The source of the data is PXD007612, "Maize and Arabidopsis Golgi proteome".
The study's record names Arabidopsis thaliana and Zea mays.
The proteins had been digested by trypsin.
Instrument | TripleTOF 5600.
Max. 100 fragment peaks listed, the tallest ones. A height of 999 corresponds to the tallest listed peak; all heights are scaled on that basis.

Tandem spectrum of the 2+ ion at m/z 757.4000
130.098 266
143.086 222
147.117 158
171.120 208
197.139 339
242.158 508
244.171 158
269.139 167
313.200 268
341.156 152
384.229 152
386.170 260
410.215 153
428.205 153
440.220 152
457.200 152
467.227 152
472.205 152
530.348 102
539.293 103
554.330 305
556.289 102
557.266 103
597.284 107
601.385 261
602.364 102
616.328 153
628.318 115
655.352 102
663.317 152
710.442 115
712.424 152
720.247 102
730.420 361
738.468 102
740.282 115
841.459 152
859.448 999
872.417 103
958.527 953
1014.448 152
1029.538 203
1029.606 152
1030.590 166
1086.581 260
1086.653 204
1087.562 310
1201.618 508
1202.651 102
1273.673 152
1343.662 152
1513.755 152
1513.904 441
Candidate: VAAADGAVEEAGGGLVK (99%)
Mods: none
Chemical formula: C64H108N18O24
Calculated mass: 1512.7784 Da
Mass error: +4.7 ppm
Share of listed intensity explained: 55%
Cleavages seen: 11 of 16
Observed mass: 1512.785 Da
Fragment assignments: 859.448 is y9; 958.527 is y10; 242.158 is b3; 1201.618 is y13; 730.420 is y8; 313.200 is b4; 601.385 is y7; 1086.581 is y12; 143.086 is AA internal; 171.120 is b2; 1029.538 is y11; 147.117 is y1; 410.215 is b5-18; 428.205 is b5; 467.227 is b6-18; 663.317 is y15-18^2+; 712.424 is y8-18; 841.459 is y9-18; 1343.662 is y15; 628.318 is y14-17^2+; 530.348 is y6; 556.289 is b7; 655.352 is b8